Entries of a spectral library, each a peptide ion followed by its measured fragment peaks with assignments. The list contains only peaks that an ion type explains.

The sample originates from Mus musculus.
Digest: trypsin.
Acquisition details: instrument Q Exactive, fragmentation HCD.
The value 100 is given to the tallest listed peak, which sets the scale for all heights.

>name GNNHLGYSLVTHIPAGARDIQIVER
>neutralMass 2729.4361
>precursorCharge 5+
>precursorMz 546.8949
#	mz	Abundance	ion
1	136.0752	16	immonium Y
2	172.0707	2	b2
3	173.1278	10	internal SL-CO
4	175.1183	11	y1
5	201.1227	6	internal SL
6	223.1545	4	internal HL-CO
7	239.1128	8	internal TH
8	251.1489	5	internal HL
9	252.1079	2	internal NH
10	304.1605	3	y2
11	320.1711	2	internal VTH-H2O
12	338.1806	9	internal VTH
13	352.1966	6	internal THI
14	403.2291	7	y3
15	442.2474	13	y12+++
16	451.2649	6	internal LVTH
17	516.3118	5	y4
18	525.6273	6	y14+++
19	536.2557	4	b5
20	559.3101	7	y15+++
21	576.2488	3	b6-NH3
22	578.8229	10	y10++
23	592.3338	9	y16+++
24	593.2719	5	b6
25	614.3409	11	y11++
26	630.0272	5	y17+++
27	630.3655	6	y17+++ isotope
28	638.3132	2	b12-H2O++
29	638.8077	2	b12-NH3++
30	647.3179	4	b12++
31	654.3578	6	y12-NH3++
32	659.0403	8	y18+++
33	662.8673	100	y12++
34	703.8602	2	b13++
35	719.4091	17	y13++
36	732.3990	2	y20+++
37	756.3386	6	b7
38	787.9391	12	y14++
39	825.3600	5	b8-H2O
40	826.3524	3	b8-NH3
41	838.4621	13	y15++
42	843.3647	4	b8
43	887.9949	3	y16++
44	888.4947	4	y16++ isotope
45	1138.5564	3	b11-H2O
Chance of being right: 99%

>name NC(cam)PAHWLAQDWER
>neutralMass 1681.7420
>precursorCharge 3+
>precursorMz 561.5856
#	mz	Abundance	ion
1	133.0423	11	immonium C(cam)
2	158.0921	13	y1-NH3
3	159.0912	44	immonium W
4	175.1183	38	y1
5	200.1024	4	internal AQ
6	209.1030	18	internal AH
7	247.0865	17	a2
8	258.0539	12	b2-NH3
9	275.0795	47	b2
10	296.1505	10	internal HW-CO
11	304.1616	12	y2
12	306.1546	39	internal PAH
13	324.1442	17	internal HW
14	358.1613	9	y5-H2O++
15	395.1829	4	internal AHW
16	490.2380	62	y3
17	492.2340	24	internal PAHW
18	580.2321	12	b5
19	620.7940	49	y9++
20	656.3187	12	y10++
21	696.3251	5	y11-NH3++
22	704.8389	57	y11++
23	716.2985	24	y5-NH3
24	733.3232	62	y5
25	749.2860	4	b6-NH3
26	766.3093	4	b6
27	804.3589	100	y6
28	917.4447	82	y7
29	1103.5225	80	y8
30	1240.5875	10	y9
Chance of being right: 99%

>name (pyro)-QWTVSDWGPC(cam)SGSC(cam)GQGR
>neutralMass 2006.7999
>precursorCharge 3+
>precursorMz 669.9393
#	mz	Abundance	ion
1	133.0425	11	immonium C(cam)
2	159.0912	53	immonium W
3	173.1270	23	internal TV-CO
4	201.1227	7	internal TV
5	203.0640	6	internal SD
6	230.0960	9	internal PC(cam)-CO
7	232.1394	14	y2
8	258.0894	6	internal PC(cam)
9	270.1227	22	a2
10	298.1178	21	b2
11	315.1119	7	internal GPC(cam)
12	343.1725	5	y3-NH3
13	381.1528	48	b3-H2O
14	399.1647	55	b3
15	417.2210	21	y4
16	446.1648	9	internal SDWG
17	480.2238	24	b4-H2O
18	498.2338	8	b4
19	524.2070	7	y10-H2O++
20	524.7051	7	y10-NH3++
21	533.2121	91	y10++
22	552.7180	6	y11-H2O++
23	561.7201	38	y11++
24	577.2488	23	y5
25	585.2655	9	b5
26	654.7660	7	y12++
27	664.2784	36	y6
28	721.3041	59	y7
29	790.3241	7	y8-H2O
30	808.3306	100	y8
31	968.3683	34	y9
32	1065.4133	39	y10
33	1122.4395	46	y11
Chance of being right: 99%

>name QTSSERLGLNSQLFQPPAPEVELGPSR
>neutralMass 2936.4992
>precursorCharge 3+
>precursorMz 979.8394
#	mz	Abundance	ion
1	169.0957	1	internal PA
2	216.0971	2	internal SQ
3	230.1128	3	b2
4	261.1588	3	internal LF
5	266.1489	6	internal PPA
6	276.1339	6	internal FQ
7	359.2024	2	y3
8	389.2169	2	internal QLF
9	416.2223	6	y4
10	492.2589	6	y9++
11	529.3077	5	y5
12	578.2937	3	b11-H2O++
13	578.7874	4	b11-NH3++
14	587.2966	4	b11++
15	624.8299	89	y12++
16	642.3192	11	b12-H2O++
17	651.3241	8	b12++
18	658.3516	3	y6
19	679.8544	4	y13-H2O++
20	698.8600	7	b13-H2O++
21	699.3550	11	b13-NH3++
22	707.8646	10	b13++
23	757.4136	3	y7
24	772.3918	4	b14-H2O++
25	772.8901	5	b14-NH3++
26	781.4028	6	b14++
27	785.3831	3	b7-NH3
28	836.4250	7	b15-H2O++
29	845.4329	4	b15++
30	955.4844	4	b9-NH3
31	972.5134	3	b9
32	983.5110	17	y9
33	1054.5514	5	y10
34	1069.5309	4	b10-NH3
35	1086.5554	4	b10
36	1151.5984	27	y11
37	1173.5825	3	b11
38	1231.6333	2	y12-NH3
39	1248.6522	100	y12
40	1284.6074	6	b12-NH3
41	1301.6414	7	b12
42	1359.6853	9	y13-NH3
43	1376.7231	5	y13
44	1397.6970	3	b13-NH3
45	1414.7345	6	b13
46	1523.7775	7	y14
47	1561.7762	9	b14
48	1672.8317	2	b15-NH3
49	1689.8486	29	b15
Chance of being right: 99%